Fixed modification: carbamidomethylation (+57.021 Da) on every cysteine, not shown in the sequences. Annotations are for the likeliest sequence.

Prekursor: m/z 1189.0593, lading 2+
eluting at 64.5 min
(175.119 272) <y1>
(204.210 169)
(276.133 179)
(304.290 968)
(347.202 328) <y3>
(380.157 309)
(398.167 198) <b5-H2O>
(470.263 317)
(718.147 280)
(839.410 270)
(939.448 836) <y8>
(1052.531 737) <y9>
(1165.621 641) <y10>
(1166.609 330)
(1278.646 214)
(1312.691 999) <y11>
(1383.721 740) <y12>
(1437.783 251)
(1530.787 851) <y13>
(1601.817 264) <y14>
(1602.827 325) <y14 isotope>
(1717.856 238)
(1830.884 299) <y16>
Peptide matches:
1. EGAGTMNDAFAFLLTNFTEATR (0.90)
Monoisotopic mass: 2376.1056 Da | Precursor mass error: -0.7 ppm | Explained intensity: 65% | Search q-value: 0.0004 | Taxon: Toxoplasma gondii | Stretches of unproven order: E1-M6, N7-D8, T15-E19, A20-T21

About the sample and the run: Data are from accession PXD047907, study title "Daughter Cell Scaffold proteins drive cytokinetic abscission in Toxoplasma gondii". The specimen is from Toxoplasma gondii GT1. Experimental condition: material: tachyzoites. The digest was prepared with trypsin. The mass spectrometer was Q Exactive.